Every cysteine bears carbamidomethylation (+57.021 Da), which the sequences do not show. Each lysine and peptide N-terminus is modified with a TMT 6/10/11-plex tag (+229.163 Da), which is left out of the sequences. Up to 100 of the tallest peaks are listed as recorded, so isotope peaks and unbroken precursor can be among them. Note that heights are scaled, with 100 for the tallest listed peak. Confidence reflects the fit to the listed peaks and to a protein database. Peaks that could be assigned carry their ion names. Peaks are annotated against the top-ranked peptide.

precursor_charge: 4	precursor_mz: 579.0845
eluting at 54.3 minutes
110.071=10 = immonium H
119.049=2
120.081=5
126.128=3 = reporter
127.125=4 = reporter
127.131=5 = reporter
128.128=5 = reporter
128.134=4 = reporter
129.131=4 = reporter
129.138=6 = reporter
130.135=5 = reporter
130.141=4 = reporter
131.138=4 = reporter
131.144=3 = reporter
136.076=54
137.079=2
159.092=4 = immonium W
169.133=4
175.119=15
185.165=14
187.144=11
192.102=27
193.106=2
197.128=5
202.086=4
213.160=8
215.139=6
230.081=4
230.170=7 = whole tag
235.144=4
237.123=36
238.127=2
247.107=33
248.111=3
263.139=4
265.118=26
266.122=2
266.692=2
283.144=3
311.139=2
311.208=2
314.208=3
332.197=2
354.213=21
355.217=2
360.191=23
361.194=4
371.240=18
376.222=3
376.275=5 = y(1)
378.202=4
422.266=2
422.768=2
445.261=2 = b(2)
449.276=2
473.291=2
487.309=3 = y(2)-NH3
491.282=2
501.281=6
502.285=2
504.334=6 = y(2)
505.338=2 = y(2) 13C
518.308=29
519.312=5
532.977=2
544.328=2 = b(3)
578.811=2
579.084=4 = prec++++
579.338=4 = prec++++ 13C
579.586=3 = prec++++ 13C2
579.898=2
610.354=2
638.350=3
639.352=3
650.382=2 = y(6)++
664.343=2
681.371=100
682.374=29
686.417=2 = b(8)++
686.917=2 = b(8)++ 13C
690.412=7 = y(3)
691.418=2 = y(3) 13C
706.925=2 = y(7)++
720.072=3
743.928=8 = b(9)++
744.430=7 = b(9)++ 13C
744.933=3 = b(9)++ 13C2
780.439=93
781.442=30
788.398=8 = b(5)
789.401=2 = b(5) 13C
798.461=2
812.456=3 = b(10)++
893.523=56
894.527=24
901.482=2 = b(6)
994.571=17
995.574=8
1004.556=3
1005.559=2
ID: QSVEDILKDHWQK
Probability correct: 0.90
Modified residues: only the fixed ones | Elemental formula: C96[13C]12H172N23[15N]3O29 | Monoisotopic mass: 2312.3097 Da | Share of listed intensity explained: 16% | Backbone bonds with an ion: 10 of 12 | Protein: Phosphoglucomutase-1 (Pgm1, Q9D0F9) | Location: 407-419 | Measured neutral mass: 2312.309 Da | Residues whose order the peaks leave open: Q1-S2, E4-D5

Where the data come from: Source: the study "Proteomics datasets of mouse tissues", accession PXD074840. The biological material was derived from Mus musculus. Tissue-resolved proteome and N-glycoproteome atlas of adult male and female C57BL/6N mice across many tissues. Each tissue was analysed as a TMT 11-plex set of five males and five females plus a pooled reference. Conditions of this sample: strain: C57BL/6N; sex: male and female mixed in TMT set. Proteolysis: trypsin. Instrument used: Orbitrap Exploris 240. Fragmentation used: HCD.